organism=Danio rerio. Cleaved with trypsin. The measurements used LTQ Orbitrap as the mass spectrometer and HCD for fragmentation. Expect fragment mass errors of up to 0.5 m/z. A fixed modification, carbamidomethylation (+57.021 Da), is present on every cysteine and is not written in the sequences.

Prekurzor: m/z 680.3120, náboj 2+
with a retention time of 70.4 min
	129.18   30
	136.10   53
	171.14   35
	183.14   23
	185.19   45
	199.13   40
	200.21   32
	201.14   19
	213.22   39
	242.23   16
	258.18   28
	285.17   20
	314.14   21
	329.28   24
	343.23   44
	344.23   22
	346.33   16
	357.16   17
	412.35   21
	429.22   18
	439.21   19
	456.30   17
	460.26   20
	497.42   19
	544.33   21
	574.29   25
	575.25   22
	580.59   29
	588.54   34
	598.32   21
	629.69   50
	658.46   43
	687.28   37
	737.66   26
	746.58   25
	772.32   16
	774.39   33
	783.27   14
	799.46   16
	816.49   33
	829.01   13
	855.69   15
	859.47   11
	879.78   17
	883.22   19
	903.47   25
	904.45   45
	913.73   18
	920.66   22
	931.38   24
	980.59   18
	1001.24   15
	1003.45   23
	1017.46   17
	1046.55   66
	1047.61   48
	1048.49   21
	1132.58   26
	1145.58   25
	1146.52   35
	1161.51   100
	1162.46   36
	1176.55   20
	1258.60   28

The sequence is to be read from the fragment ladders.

Precursor: m/z 680.3120; charge: 2+; neutral mass: 1358.609 Da.

The y series is read from the C-terminus and starts from water plus a proton (19.018):
y? 460.26: +441.24 = a gap (residues unknown)
y? 574.29: +114.03 = N
y? 687.28: +112.99 = L/I
y? 816.49: +129.21 = E
y? 931.38: +114.89 = D
y? 1046.55: +115.17 = D
y? 1161.51: +114.96 = D
y? 1258.60: +97.09 = P
Spacing between the final y ion and MH+: 101.02 = T

The b ions, taken from the N-terminus, build up from a proton (1.007):
b2 199.13: +198.12 = perhaps P + T, or V + V (order unknown)
b3 314.14: +115.01 = D
b4 429.22: +115.08 = D
b5 544.33: +115.11 = D

Partial sequence: TPDDDELN[441.24]. L = Leu or Ile.

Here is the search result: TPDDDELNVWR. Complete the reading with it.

441.24 Da is VWR, whose residues add up to 441.249.
Calculated mass 1358.610 Da; observed 1358.609 Da.

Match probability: 99%
Fragment matches:
1161.51	y9
1046.55	y8
629.69	y10++
1047.61	y8 isotope
343.23	y2-H2O
199.13	b2
687.28	y5
1162.46	y9 isotope
171.14	a2
816.49	y6
1258.60	y10
574.29	y4
931.38	y7
544.33	b5
314.14	b3
460.26	y3
429.22	b4
799.46	y6-NH3